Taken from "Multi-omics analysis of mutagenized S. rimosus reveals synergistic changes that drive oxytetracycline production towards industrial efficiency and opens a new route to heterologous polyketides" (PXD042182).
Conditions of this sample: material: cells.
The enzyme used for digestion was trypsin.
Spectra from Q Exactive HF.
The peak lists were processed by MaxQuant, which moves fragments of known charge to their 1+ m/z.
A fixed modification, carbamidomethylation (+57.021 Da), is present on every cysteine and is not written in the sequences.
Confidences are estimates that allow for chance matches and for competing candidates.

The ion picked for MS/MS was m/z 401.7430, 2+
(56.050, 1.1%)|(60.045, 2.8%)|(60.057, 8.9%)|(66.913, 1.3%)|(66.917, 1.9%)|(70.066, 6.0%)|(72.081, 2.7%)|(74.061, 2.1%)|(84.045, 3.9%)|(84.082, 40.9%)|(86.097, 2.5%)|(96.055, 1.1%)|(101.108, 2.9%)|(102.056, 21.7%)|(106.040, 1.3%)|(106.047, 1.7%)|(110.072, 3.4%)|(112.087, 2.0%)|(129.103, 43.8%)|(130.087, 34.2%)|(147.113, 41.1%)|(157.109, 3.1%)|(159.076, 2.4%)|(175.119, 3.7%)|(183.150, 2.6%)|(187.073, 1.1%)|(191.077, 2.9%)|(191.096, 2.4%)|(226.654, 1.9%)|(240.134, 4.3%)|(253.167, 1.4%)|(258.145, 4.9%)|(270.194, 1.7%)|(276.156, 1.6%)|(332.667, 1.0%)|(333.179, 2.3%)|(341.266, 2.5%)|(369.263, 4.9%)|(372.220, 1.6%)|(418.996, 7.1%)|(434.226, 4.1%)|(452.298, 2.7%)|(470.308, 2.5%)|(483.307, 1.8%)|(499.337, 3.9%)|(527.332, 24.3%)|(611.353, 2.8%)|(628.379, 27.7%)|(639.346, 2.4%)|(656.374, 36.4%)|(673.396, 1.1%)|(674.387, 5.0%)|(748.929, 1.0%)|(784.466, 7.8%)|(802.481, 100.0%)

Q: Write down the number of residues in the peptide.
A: Peptide length = 7 residues.

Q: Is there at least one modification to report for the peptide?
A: None.

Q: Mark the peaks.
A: 147.11 is y1, 276.16 is y2, 333.18 is y3, 434.23 is y4, 270.19 is b2, 369.26 is b3, 470.31 is b4, 527.33 is b5, 656.37 is b6, 129.10 is y1-H2O, 130.09 is y1-NH3, 258.15 is y2-H2O, 253.17 is b2-NH3, 452.30 is b4-H2O, 226.65 is b4-H2O++, 639.35 is b6-NH3, 341.27 is a3, 499.34 is a5, 628.38 is a6, 802.48 is parent, 159.08 is TG internal, 187.07 is GE internal, 72.08 is imm. V, 74.06 is imm. T, 84.05 is imm. E-H2O, 84.08 is imm. K-NH3, 86.10 is imm. L/I, 101.11 is imm. K, 102.06 is imm. E, 112.09 is imm. R-NH3

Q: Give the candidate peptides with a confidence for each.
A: RIVTGEK
Reliability: high

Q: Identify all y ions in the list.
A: y1, y2, y3 and y4.